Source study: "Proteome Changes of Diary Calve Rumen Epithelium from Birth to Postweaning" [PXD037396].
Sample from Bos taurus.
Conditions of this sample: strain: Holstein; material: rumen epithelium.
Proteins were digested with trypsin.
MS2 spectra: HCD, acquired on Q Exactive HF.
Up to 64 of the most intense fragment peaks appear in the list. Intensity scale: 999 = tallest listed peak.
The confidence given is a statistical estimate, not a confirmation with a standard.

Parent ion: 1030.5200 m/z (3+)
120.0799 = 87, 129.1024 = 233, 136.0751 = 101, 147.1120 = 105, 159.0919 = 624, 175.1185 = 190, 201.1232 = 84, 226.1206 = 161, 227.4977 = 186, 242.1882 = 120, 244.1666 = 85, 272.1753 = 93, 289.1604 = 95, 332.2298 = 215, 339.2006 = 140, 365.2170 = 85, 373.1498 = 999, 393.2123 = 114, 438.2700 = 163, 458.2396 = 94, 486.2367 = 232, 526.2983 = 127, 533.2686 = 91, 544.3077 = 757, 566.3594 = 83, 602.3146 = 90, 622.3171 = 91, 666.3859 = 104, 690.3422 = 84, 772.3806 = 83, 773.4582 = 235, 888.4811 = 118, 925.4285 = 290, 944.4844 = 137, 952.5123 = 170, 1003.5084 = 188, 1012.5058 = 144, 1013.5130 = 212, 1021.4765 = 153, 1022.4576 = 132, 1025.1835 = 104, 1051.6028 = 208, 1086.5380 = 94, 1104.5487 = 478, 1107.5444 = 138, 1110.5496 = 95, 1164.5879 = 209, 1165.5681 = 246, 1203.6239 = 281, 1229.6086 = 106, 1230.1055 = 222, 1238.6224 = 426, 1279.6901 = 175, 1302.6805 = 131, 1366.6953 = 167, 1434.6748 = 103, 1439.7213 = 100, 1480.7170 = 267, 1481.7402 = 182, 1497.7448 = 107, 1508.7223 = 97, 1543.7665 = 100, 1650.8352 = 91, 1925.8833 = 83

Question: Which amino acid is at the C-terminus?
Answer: Residue: lysine (K).

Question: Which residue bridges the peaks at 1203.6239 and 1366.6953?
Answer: The observed gap, 163.0714, agrees with the residue mass of tyrosine (Y), 163.0633.

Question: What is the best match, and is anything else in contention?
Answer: GEWIKPGAIVIDC(+57.02)GINYVTDDTKPN(+0.98)GKK
Posterior probability: 98%

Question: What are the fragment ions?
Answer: 147.1120 y1 | 332.2298 y3 | 544.3077 y5 | 773.4582 y7 | 888.4811 y8 | 1003.5084 y9 | 1104.5487 y10 | 1203.6239 y11 | 602.3146 y11++ | 1366.6953 y12 | 1480.7170 y13 | 1650.8352 y15 | 1925.8833 y17 | 1238.6224 y23++ | 1302.6805 y24++ | 373.1498 b3 | 486.2367 b4 | 952.5123 b9 | 1051.6028 b10 | 526.2983 b10++ | 1279.6901 b12 | 1439.7213 b13 | 129.1024 y1-H2O | 1086.5380 y10-H2O | 1229.6086 y23-H2O++ | 1230.1055 y23-NH3++ | 458.2396 a4 | 201.1232 VT internal | 226.1206 PGA internal | 242.1882 IK internal | 339.2006 PGAI internal | 438.2700 PGAIV internal | 136.0751 imm Y | 159.0919 imm W

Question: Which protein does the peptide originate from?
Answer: C-1-tetrahydrofolate synthase, cytoplasmic (MTHFD1, A4FUD0), residues 224 to 251.

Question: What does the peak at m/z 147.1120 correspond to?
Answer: The m/z 147.1120 peak is y1, meaning the last residue (K), charge 1+.

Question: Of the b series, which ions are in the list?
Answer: b3, b4, b9, b10, b12 and b13.